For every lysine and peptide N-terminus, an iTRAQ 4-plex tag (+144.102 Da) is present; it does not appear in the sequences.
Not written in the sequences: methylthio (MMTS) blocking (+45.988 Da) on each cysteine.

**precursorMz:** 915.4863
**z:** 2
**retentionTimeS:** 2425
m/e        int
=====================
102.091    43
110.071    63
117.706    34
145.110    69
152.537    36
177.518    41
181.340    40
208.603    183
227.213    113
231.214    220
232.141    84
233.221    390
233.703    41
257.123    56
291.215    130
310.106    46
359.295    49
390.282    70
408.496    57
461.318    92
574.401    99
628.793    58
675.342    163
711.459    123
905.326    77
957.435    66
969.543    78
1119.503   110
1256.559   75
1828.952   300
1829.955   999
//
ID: SLTNDWEEHLAVK
ID confidence: 99%
Modifications: only the fixed ones; Formula: C76[13C]6H128N20[15N]2O25; Theoretical neutral mass: 1828.9563 Da; Bonds covered: 8 of 12; Residues the ladder does not order: L2-D5
Labelled peaks: 110.071 = H immonium; 145.110 = intact tag; 232.141 = b1; 291.215 = y1; 390.282 = y2; 461.318 = y3; 574.401 = y4; 675.342 = b5; 711.459 = y5; 969.543 = y7; 1119.503 = b8; 1256.559 = b9; 1829.955 = parent

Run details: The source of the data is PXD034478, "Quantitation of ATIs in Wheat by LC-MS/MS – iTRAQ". The study's record names Triticum aestivum and Triticum turgidum subsp. durum. Recorded for this sample: material: wholemeal flour (grain); extract: total extractable protein (50% 1-propanol, Tris-HCl, DTT), tryptic peptides; itraq mix: control cultivar (114, 116) and ATI-silenced line (115, 117). Proteins were cut into peptides with trypsin. Spectrometer: Q Exactive HF.